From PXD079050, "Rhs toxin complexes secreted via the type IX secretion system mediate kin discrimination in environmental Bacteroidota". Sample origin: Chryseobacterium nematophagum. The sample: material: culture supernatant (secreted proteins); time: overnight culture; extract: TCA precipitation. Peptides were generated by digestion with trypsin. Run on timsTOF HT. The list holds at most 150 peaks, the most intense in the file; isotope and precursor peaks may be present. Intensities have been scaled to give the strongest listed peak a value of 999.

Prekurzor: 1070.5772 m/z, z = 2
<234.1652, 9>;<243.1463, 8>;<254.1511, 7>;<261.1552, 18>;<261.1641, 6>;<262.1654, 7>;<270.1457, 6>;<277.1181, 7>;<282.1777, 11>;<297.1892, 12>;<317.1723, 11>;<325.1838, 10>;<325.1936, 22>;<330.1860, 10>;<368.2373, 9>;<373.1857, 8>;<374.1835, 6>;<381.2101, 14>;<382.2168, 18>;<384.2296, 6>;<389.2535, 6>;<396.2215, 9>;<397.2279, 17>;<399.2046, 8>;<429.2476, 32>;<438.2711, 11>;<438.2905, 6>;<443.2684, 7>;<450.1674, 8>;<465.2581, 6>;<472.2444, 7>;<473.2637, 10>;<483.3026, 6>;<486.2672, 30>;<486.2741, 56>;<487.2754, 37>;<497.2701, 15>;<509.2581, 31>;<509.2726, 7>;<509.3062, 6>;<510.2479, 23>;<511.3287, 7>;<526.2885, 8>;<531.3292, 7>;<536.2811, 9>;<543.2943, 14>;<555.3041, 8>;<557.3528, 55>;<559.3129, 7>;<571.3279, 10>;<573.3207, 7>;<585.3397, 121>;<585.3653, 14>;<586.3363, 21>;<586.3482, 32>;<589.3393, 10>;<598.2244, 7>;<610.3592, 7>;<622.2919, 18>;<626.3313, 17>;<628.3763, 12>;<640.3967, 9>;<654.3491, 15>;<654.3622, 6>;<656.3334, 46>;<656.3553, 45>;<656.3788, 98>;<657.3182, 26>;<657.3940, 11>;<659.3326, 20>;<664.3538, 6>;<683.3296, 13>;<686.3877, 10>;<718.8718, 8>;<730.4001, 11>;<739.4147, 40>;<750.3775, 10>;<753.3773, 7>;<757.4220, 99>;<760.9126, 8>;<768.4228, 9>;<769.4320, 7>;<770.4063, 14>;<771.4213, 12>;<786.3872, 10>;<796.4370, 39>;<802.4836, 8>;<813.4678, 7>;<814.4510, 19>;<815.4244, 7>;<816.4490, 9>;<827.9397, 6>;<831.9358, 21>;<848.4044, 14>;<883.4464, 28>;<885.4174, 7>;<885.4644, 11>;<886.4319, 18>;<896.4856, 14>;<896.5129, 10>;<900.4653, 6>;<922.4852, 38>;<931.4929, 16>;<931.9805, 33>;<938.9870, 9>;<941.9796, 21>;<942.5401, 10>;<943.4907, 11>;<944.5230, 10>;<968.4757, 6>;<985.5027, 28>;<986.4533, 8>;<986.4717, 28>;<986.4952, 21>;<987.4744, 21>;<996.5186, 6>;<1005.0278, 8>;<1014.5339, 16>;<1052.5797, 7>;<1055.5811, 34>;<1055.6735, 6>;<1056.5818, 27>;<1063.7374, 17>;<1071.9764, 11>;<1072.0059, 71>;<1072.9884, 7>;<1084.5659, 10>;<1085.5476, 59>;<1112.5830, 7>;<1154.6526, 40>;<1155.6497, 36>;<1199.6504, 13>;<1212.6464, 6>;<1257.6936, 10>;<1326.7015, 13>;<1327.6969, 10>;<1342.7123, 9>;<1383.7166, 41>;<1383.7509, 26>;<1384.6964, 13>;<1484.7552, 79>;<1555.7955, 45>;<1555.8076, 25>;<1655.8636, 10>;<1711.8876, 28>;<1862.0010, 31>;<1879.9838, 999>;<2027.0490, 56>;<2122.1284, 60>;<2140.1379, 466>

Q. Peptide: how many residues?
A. The peptide has 20 residues.

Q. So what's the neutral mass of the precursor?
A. 2139.140 Da, obtained as 2 × (m/z − 1.00728).

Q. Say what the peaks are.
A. {"381.21": "y3 +YAK", "510.25": "y4 +Q(+0.98)", "657.32": "y5 +F", "770.41": "y6 +I", "885.42": "y7 +D", "986.47": "y8 +T", "1085.55": "y9 +V", "1326.70": "y11 +QL", "1383.72": "y12 +G", "1484.76": "y13 +T", "1555.80": "y14 +A", "827.94": "y15²⁺ +V", "1711.89": "y16 +G", "1879.98": "y18 +PA", "2027.05": "y19 +F", "261.16": "b2 +IF", "429.25": "b4 +PA", "486.27": "b5 +G", "585.34": "b6 +V", "656.38": "b7 +A", "757.42": "b8 +T", "814.45": "b9 +G", "1055.58": "b11 +QL", "1154.65": "b12 +V", "753.38": "y6-NH3", "968.48": "y8-H2O", "883.45": "y17-NH3²⁺", "1862.00": "y18-H2O", "931.49": "y18-H2O²⁺", "931.98": "y18-NH3²⁺", "1005.03": "y19-H2O²⁺", "243.15": "b2-H2O", "739.41": "b8-H2O", "796.44": "b9-H2O", "628.38": "a7", "2140.14": "precursor", "277.12": "int(FQ(+0.98))", "325.18": "int(PAGV)", "373.19": "int(FPAG)", "396.22": "int(PAGVA)", "497.27": "int(PAGVAT)", "487.28": "b5 iso1", "586.35": "b6 iso1", "987.47": "y8 iso1", "1056.58": "b11 iso1", "1155.65": "b12 iso1", "1327.70": "y11 iso1"}

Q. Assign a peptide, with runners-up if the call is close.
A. IFPAGVATGQLVTDIFQ(+0.98)YAK
Match confidence: 0.98

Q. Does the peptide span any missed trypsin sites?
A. No, none.

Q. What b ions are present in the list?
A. b2, b4, b5, b6, b7, b8, b9, b11 and b12.

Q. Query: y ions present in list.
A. y3, y4, y5, y6, y7, y8, y9, y11, y12, y13, y14, y15, y16, y18 and y19.

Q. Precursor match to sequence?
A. The calculated m/z comes out at 1070.5699, for an error of +6.8 ppm.